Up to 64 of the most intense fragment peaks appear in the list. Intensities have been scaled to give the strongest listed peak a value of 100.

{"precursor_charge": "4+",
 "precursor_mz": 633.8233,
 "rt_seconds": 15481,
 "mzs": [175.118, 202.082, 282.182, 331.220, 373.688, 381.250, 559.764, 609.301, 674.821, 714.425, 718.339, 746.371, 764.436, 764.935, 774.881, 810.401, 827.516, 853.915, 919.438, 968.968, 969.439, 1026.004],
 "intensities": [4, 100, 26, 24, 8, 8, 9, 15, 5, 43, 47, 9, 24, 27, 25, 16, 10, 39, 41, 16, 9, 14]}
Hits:
- SNIPALVMSAISMVGVTDHYDRR [0.50]
- SNIPAIVMSAISMVGVTDHYDRR [0.50]
I/L variants: identical fragment masses.
Peak annotations (top candidate): 175.118: y1, 202.082: b2, 282.182: int IPA, 331.220: y2, 373.688: y5^2, 381.250: int PALV, 559.764: y9^2, 609.301: y4, 674.821: y11^2, 718.339: y12^2, 746.371: y5, 774.881: y13^2, 810.401: y14^2, 853.915: y15^2, 919.438: y16^2, 968.968: y17^2

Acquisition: Species: Pseudomonas putida KT2440. Digestion was done with trypsin. Tandem mass spectra were obtained on LTQ Orbitrap XL.